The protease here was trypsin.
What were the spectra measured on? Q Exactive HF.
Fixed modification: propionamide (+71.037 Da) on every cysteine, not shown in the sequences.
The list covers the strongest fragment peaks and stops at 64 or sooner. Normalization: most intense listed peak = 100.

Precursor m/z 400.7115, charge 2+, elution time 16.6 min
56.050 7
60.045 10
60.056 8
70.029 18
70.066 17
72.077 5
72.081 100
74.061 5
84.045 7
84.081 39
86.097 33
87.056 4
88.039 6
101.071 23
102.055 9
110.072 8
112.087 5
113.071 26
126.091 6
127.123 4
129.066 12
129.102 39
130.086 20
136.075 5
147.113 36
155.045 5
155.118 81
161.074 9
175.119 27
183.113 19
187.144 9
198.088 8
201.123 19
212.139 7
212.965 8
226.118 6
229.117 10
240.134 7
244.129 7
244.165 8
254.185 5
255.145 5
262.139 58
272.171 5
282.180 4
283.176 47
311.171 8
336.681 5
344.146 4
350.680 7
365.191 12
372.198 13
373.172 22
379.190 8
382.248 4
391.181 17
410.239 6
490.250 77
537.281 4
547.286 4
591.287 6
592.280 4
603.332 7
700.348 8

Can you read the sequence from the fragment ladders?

For precursor m/z 400.7115 and charge 2+: neutral mass 799.408 Da.

y series, read from the C-terminus, beginning at water plus a proton (19.018):
y1 147.113: +128.095 = K
y2 262.139: +115.026 = D
y3 391.181: +129.042 = E
y4 490.250: +99.069 = V
y5 603.332: +113.082 = L/I
From the last y ion up to MH+: 197.08 = residues not identified by this step

In the b series, reading runs from the N-terminus and begins at a proton (1.007):
b? 129.066: +128.059 = a gap that fits Q, or A + G (order open)
b? 198.088: +69.022 = S(-18.01)
b? 311.171: +113.083 = L/I
b? 410.239: +99.068 = V
Beyond the last b ion, up to the whole peptide (MH+, less water): 372.17 = tentatively W + W

Combined: [128.059 Da]S(-18.01)LVEDK. These steps give only the mass of each gap. L stands for leucine or isoleucine, which have the same mass.

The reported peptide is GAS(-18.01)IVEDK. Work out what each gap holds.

The gap of 128.059 is GA, calculated 128.059.
Calculated mass 799.408 Da; observed 799.408 Da.

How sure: probable
Peaks accounted for:
ion	m/z
imm. V	72.081
imm. E-H2O	84.045
imm. K-NH3	84.081
imm. L/I	86.097
imm. D	88.039
a2+	101.071
imm. E	102.055
b2+	129.066
y1-H2O+	129.102
y1-NH3+	130.086
y1+	147.113
internal S(-18.01)I-CO	155.118
internal S(-18.01)I	183.113
b3+	198.088
internal VE-CO	201.123
internal VE	229.117
y2-H2O+	244.129
y2+	262.139
internal S(-18.01)IV	282.180
a4+	283.176
b4+	311.171
y6++	336.681
internal VED	344.146
y7++	372.198
y3-H2O+	373.172
y3+	391.181
b5+	410.239
y4+	490.250
y5+	603.332